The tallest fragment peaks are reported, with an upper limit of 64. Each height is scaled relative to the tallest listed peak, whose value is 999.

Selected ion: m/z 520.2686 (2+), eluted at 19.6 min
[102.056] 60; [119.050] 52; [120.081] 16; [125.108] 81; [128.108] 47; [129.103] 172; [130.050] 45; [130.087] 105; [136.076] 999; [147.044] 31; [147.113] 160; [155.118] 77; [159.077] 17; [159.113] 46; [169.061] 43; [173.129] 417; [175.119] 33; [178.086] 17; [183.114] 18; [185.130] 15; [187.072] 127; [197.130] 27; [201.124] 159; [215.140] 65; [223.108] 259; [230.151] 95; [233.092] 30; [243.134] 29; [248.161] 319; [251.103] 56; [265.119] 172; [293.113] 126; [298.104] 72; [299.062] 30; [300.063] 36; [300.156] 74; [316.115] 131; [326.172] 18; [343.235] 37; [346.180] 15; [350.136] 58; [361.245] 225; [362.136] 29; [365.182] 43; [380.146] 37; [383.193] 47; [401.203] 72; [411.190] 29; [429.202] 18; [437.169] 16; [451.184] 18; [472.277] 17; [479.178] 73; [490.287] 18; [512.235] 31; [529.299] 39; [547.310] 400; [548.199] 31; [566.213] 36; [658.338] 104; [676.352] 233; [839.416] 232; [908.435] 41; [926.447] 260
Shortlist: {"LSYEGELTK": "confident"}
Mods: none
Share of listed intensity explained: 88%
Backbone bonds with an ion: 8 of 8
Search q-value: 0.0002
Protein: Pigment epithelium-derived factor (SERPINF1, Q95121)
Location: 317-325
Peak identities:
136.08 Y immonium
173.13 a2
547.31 y5
248.16 y2
926.45 y8
223.11 int SY-28
676.35 y6
839.42 y7
361.25 y3
129.10 y1-18
265.12 int YE-28
147.11 y1
201.12 b2
316.12 int EGE
187.07 int EG
293.11 int YE
130.09 y1-17
658.34 y6-18
230.15 y2-18
300.16 int GEL
479.18 int YEGE
401.20 int GELT
298.10 int EGE-18
215.14 int LT
102.06 E immonium
350.14 int YEG
251.10 int SY
169.06 int EG-18
908.44 y8-18
529.30 y5-18
380.15 int SYE
343.24 y3-18
233.09 int SY-18
362.14 int SYE-18
243.13 int EL
197.13 int LT-18
429.20 int EGEL
183.11 b2-18
490.29 y4
159.08 int EG-28
472.28 y4-18
437.17 int SYEG
346.18 b3-18

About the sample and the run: The sample is from Homo sapiens. The peptides come from proteins digested with trypsin. Mass spectrometer: Q Exactive. Fragmentation method: HCD.